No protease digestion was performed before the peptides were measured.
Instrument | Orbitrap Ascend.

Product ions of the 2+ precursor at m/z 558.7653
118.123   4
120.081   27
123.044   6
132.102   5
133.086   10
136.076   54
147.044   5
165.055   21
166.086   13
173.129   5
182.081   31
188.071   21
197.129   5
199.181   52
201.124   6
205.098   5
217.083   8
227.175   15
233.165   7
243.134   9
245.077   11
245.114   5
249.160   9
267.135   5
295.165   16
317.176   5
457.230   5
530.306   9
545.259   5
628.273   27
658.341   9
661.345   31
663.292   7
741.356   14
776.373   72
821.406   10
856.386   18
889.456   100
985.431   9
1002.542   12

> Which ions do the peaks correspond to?
ion	m/z
y1	132.102
b5	628.273
b6	741.356
b7	856.386
b8	985.431
y2-H2O	243.134
Imm-F	120.081

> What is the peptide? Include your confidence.
HVDEFIDEL 99%

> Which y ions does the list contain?
y1.

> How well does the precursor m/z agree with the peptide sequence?
Calculation gives m/z 558.7640, hence an error of +2.3 ppm.

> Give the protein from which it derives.
Pre-mRNA-splicing factor 38A (PRPF38A, Q8NAV1), residues 143 to 151.